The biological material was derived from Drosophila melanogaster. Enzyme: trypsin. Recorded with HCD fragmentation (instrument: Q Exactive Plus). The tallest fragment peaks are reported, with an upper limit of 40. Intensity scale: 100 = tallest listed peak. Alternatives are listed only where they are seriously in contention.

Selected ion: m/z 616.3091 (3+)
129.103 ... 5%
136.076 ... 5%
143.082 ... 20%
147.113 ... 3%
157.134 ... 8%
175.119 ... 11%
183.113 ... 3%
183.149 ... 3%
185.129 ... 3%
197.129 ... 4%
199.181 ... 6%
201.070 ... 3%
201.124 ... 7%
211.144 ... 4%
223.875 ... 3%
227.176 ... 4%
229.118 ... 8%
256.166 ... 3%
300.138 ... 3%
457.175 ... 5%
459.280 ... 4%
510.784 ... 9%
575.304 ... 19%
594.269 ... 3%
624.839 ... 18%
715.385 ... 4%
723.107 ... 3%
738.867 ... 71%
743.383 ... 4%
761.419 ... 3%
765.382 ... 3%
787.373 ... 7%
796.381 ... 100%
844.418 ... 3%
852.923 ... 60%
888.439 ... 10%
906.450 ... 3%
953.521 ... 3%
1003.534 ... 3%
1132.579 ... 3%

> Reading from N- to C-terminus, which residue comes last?
That is arginine (R).

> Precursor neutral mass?
1845.905 Da, obtained as 3 × (m/z − 1.00728).

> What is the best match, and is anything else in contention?
AALDC[Nethylmaleimide]VELFATEQRR
Confidence: 0.99

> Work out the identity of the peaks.
b2: 143.08
AL-CO internal: 157.13
y1: 175.12
AL internal: 185.13
LD-CO internal: 201.12
LD internal: 229.12
b3: 256.17
LDC[Nethylmaleimide] internal: 457.18
y3: 459.28
y8++: 510.78
y9++: 575.30
y10++: 624.84
y11++: 738.87
y6-NH3: 743.38
y12-H2O++: 787.37
y12++: 796.38
y13++: 852.92
y14++: 888.44
y8-NH3: 1003.53
y9-NH3: 1132.58

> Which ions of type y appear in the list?
y1, y3, y8, y9, y10, y11, y12, y13 and y14.